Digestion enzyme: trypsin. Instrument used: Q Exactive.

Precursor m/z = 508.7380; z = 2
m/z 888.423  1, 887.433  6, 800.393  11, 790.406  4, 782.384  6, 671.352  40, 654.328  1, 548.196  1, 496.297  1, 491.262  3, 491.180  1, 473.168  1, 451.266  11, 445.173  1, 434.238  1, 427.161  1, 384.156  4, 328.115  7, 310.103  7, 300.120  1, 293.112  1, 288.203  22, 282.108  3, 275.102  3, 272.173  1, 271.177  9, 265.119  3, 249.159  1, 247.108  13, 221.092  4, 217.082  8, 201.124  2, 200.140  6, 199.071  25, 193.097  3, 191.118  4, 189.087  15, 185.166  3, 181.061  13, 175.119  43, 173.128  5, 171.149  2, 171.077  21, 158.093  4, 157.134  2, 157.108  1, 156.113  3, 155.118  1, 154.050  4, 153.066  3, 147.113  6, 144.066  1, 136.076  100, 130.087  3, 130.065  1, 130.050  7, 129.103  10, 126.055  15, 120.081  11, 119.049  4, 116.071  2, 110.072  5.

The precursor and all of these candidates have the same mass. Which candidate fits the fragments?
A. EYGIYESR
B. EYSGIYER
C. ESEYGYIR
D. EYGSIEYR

ESEYGYIR, option C. For the b and y ions, the match counts are 3 for A, 3 for B, 7 for C and 3 for D.

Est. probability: 99%
Assigned peaks:
ion	m/z
Y immonium	136.076
y1	175.119
y5	671.352
b2-H2O	199.071
y2	288.203
a2	189.087
y3	451.266
y6	800.393
y2-NH3	271.177
b2	217.082
b3-H2O	328.115
y7	887.433
y6-H2O	782.384
YG internal	221.092
y1-NH3	158.093
YGY internal	384.156
y4-NH3	491.262
YG-CO internal	193.097
EY-CO internal	265.119
EY-H2O internal	275.102
b5-H2O	548.196
EY internal	293.112
y1-H2O	157.108
y3-NH3	434.238
b4-H2O	491.180
y5-NH3	654.328